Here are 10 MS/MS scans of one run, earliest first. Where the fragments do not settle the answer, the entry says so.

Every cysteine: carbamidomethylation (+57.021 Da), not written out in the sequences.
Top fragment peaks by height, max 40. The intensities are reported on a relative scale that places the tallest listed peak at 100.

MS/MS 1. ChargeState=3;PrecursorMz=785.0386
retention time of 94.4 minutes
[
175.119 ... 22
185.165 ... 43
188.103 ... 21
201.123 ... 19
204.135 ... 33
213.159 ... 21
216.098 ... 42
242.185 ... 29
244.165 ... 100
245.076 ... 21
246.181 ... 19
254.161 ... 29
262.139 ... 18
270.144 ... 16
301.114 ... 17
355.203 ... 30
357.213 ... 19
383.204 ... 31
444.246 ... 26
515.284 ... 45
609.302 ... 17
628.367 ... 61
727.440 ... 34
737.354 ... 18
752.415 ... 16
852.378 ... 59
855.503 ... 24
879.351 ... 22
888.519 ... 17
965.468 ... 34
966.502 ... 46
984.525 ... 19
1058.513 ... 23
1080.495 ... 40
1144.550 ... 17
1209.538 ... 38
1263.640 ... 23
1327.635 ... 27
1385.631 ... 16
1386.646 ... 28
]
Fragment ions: {"185.165": "internal-VL-CO", "213.159": "internal-VL", "244.165": "y2", "245.076": "internal-DE", "254.161": "b2", "355.203": "a3", "383.204": "b3", "444.246": "y4", "515.284": "y5", "609.302": "b5", "628.367": "y6", "727.440": "y7", "737.354": "b6", "852.378": "b7", "855.503": "y8", "965.468": "b8", "984.525": "y9", "1080.495": "b9", "1144.550": "y10", "1209.538": "b10"}
Best hit: RPEPEQDLDECEQVLAAEPK (confidence 99%)
PTMs: only the fixed ones | Mass error: +1.5 ppm

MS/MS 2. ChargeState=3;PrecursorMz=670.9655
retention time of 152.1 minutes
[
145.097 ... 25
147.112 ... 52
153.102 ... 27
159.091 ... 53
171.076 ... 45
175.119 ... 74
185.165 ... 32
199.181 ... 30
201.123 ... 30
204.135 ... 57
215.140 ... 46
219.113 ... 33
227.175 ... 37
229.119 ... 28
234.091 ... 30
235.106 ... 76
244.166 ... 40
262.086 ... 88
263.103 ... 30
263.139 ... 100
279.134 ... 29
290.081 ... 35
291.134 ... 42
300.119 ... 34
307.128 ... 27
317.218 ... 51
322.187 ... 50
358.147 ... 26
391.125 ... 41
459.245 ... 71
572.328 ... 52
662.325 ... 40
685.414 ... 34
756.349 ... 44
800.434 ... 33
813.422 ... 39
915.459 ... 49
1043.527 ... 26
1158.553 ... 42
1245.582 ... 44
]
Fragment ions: {"175.119": "y1", "234.091": "a2", "262.086": "b2", "322.187": "y2", "391.125": "b3", "459.245": "y3", "572.328": "y4", "685.414": "y5", "800.434": "y6", "915.459": "y7", "1043.527": "y8", "1158.553": "y9", "1245.582": "y10"}
Best hit: TCEIDFSDQDDLLHFR (confidence 99%)
PTMs: only the fixed ones | Mass error: -2.1 ppm

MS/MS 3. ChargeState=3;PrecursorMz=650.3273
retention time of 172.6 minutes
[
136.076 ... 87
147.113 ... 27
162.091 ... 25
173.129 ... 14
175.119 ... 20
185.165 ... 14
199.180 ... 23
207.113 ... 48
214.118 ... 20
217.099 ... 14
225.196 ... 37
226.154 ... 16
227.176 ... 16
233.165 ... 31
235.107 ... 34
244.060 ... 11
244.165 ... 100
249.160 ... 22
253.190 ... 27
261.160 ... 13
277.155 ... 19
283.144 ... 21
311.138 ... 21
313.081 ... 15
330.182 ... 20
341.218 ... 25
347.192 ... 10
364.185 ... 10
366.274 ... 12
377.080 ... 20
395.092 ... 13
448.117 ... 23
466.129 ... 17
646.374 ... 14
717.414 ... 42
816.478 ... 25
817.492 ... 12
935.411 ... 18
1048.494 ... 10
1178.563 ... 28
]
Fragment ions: {"136.076": "imm Y", "147.113": "y1", "207.113": "a2", "217.099": "b2-H2O", "226.154": "y2-H2O", "235.107": "b2", "244.165": "y2", "330.182": "b3-H2O", "364.185": "internal-SLY", "1178.563": "y10"}
Best hit: FSLYFLGYEDKNDIPK (confidence 90%)
PTMs: none | Mass error: -0.9 ppm

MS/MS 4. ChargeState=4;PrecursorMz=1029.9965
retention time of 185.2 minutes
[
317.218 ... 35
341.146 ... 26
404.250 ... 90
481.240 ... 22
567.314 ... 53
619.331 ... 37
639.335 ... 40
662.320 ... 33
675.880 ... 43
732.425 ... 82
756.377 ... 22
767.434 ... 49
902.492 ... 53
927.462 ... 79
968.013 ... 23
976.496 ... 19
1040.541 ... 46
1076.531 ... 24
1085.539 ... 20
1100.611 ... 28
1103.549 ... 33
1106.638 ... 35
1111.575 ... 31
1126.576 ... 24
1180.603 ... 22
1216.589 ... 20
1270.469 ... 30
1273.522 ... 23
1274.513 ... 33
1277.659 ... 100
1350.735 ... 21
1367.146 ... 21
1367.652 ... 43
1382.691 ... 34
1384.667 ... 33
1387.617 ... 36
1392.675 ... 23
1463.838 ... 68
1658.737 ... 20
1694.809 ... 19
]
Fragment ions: {"317.218": "y3", "341.146": "internal-PDQ", "404.250": "y4", "567.314": "y5", "619.331": "b12++", "675.880": "b13++", "732.425": "b14++", "767.434": "y7", "902.492": "b17++", "927.462": "y8", "1040.541": "y9", "1100.611": "b11", "1111.575": "y10", "1463.838": "b14"}
Best hit: ATGKPAQYIAVHIIPDQM[Oxidation]M[Oxidation]SFGGSTDPCALCSLYSIGK (confidence 70%) / ATGKPAQYIAVHIIPDQMM[Oxidation]SFGGSTDP[Oxidation]CALCSLYSIGK (confidence 15%)
The peaks do not settle the modification site.

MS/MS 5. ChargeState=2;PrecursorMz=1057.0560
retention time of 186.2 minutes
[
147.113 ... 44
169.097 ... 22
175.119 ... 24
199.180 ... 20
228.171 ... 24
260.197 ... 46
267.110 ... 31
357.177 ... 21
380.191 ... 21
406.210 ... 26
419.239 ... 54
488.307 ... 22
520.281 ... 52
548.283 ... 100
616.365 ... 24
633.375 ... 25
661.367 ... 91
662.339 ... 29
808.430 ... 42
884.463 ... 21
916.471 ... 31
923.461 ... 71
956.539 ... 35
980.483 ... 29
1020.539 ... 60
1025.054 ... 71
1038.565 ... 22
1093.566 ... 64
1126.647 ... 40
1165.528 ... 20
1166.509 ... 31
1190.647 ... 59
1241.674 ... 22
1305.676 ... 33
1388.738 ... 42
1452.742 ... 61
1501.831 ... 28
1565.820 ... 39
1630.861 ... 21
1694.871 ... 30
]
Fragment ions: {"147.113": "y1", "169.097": "b2", "260.197": "y2", "267.110": "internal-HE", "357.177": "internal-VQE", "380.191": "internal-LHE", "419.239": "b4", "488.307": "y4", "548.283": "b5", "616.365": "y5", "633.375": "a6", "661.367": "b6", "808.430": "b7", "884.463": "y16-CH4SO++", "916.471": "y16++", "923.461": "b8", "956.539": "y9-CH4SO", "980.483": "b9", "1020.539": "y9", "1025.054": "prec-CH4SO++", "1093.566": "b10", "1126.647": "y11-CH4SO", "1190.647": "y11", "1241.674": "y12-CH4SO", "1305.676": "y12", "1388.738": "y13-CH4SO", "1452.742": "y13", "1501.831": "y14-CH4SO", "1565.820": "y14", "1630.861": "y15-CH4SO", "1694.871": "y15"}
Best hit: APLHEIFDGIGTM[Oxidation]VQEVLK (confidence 99%)
PTMs: oxidation on M13 | Mass error: +2.3 ppm | From protein: Glutamine amidotransferase-like class 1 domain-containing protein 3A, mitochondrial (LOC100222462, H0ZQN2) | Position in protein: 205-223

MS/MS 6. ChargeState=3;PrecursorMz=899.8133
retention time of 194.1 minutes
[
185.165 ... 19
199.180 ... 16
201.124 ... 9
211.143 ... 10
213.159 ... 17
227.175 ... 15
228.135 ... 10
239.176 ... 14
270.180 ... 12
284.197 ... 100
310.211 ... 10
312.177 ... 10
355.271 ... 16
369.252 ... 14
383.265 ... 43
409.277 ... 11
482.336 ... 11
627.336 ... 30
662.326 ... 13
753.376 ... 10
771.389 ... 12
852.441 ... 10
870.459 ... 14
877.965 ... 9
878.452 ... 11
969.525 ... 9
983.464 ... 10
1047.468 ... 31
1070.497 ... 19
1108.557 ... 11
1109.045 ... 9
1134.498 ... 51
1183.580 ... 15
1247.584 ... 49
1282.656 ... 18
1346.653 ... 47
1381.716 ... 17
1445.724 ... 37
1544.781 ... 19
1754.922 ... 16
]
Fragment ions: {"185.165": "internal-IV-CO", "199.180": "internal-LI-CO", "201.124": "internal-VT", "211.143": "internal-PI", "213.159": "internal-IV", "227.175": "internal-LI", "284.197": "b3", "310.211": "internal-PIV", "312.177": "y2", "355.271": "a4", "383.265": "b4", "482.336": "b5", "627.336": "y5", "877.965": "y16++", "983.464": "y9-CH4SO", "1047.468": "y9", "1070.497": "y10-CH4SO", "1108.557": "y21++", "1134.498": "y10", "1183.580": "y11-CH4SO", "1247.584": "y11", "1282.656": "y12-CH4SO", "1346.653": "y12", "1381.716": "y13-CH4SO", "1445.724": "y13", "1544.781": "y14", "1754.922": "y16"}
Best hit: GLIVVTGSESPIVVVLSGSM[Oxidation]EPAFHR (confidence 90%)
PTMs: oxidation on M20 | Mass error: -1.0 ppm

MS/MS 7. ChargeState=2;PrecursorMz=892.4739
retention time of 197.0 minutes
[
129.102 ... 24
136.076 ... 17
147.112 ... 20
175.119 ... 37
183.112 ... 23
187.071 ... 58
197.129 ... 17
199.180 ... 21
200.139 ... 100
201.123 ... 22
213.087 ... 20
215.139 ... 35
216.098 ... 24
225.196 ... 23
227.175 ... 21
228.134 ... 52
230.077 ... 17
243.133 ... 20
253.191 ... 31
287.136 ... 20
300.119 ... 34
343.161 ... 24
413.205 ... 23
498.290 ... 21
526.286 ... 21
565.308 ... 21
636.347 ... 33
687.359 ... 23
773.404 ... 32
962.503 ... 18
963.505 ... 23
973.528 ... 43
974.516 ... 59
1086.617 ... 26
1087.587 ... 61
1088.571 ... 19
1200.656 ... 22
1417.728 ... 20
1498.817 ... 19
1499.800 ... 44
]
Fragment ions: {"129.102": "y1-H2O", "147.112": "y1", "187.071": "b2", "200.139": "y2-H2O", "201.123": "y2-NH3", "973.528": "y9", "1086.617": "y10", "1498.817": "y14"}
Best hit: DAVPDSLLGDLTQQLAK (confidence 90%)
PTMs: none | Mass error: -1.7 ppm

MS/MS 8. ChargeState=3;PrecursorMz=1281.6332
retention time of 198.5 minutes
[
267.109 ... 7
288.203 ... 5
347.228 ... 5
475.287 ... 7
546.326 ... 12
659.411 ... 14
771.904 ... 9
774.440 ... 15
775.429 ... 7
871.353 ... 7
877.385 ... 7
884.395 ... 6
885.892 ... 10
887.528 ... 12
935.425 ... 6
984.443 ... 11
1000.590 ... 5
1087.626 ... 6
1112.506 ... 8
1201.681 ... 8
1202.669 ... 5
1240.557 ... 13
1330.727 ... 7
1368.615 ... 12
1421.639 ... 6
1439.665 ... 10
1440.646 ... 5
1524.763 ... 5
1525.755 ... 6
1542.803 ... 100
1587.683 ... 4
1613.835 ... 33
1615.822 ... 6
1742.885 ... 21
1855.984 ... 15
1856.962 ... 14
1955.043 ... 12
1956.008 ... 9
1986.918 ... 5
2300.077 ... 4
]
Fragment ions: {"267.109": "b2", "347.228": "y3", "871.353": "b8", "885.892": "b17-H2O++", "935.425": "b18-H2O++", "984.443": "b9", "1112.506": "b10", "1240.557": "b11", "1368.615": "b13", "1421.639": "b14-H2O", "1439.665": "b14", "1856.962": "y17", "1986.918": "b19", "2300.077": "b22"}
Best hit: EHPDTGAYLQQGAAM[Oxidation]TTVVLEAPDEDSLLDLAKSLK (confidence 90%)
PTMs: oxidation on M15 | Mass error: -4.0 ppm | From protein: peptidyl-tRNA hydrolase (PTRHD1, H0ZY10) | Position in protein: 59-94

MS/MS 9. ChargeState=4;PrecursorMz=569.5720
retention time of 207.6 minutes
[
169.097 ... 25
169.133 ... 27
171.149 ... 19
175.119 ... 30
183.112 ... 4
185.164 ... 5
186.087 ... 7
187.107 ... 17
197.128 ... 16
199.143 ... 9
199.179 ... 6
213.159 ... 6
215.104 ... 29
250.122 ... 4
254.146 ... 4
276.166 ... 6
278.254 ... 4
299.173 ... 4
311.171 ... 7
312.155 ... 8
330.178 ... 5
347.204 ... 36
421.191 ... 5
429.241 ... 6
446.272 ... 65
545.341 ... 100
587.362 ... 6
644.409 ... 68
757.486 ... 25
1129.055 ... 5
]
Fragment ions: {"169.133": "internal-PV-CO", "171.149": "internal-VV-CO", "175.119": "y1", "185.164": "internal-LV-CO", "186.087": "internal-GQ", "187.107": "a2", "197.128": "internal-PV", "199.143": "internal-VV", "213.159": "internal-LV", "215.104": "b2", "276.166": "y2", "299.173": "internal-LGQ", "311.171": "internal-PVN", "312.155": "b3", "330.178": "y3-NH3", "347.204": "y3", "421.191": "internal-CFL", "429.241": "y4-NH3", "446.272": "y4", "545.341": "y5", "644.409": "y6", "757.486": "y7"}
Best hit: VDPVNFKLLGQCFLVVVATR (confidence 90%)
PTMs: only the fixed ones | Mass error: +1.3 ppm

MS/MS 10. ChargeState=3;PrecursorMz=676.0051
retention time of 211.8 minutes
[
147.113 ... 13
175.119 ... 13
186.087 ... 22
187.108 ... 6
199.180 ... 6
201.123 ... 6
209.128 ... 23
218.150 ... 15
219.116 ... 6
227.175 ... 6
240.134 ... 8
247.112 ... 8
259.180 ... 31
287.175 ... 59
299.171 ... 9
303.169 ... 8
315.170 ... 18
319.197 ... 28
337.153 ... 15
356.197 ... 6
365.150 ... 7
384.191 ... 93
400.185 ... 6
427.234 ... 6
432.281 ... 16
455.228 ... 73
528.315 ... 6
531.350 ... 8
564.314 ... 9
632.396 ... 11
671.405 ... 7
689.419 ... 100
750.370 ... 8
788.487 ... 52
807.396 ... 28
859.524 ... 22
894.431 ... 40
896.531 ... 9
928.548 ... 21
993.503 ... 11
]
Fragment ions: {"175.119": "y1", "186.087": "b2", "299.171": "b3", "564.314": "y4", "750.370": "y6", "807.396": "y7", "894.431": "y8", "993.503": "y9"}
Best hit: ANIVM[Oxidation]VLEM[Oxidation]VSGGELFER (confidence 90%)
PTMs: oxidation on M5 and oxidation on M9 | Mass error: +1.2 ppm | From protein: Myosin light chain kinase, smooth muscle (MYLK, H0Z1F4) | Position in protein: 1566-1583

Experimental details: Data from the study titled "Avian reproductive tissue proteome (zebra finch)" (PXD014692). In terms of species, the sample is from Taeniopygia guttata. Gonads dounced in RIPA buffer, 150 µg protein run on NuPAGE gel, 4 molecular-weight fractions per sample, in-gel trypsin digestion, StageTip desalting; EASY-nLC 1200 C18 215-min gradient, Q Exactive HF Top20 DDA, MaxQuant LFQ. Recorded for this sample: run type: fraction series; extract: RIPA buffer protein extract, SDS-PAGE in-gel tryptic digest. Proteolytic enzyme: trypsin. The spectra were recorded with HCD fragmentation.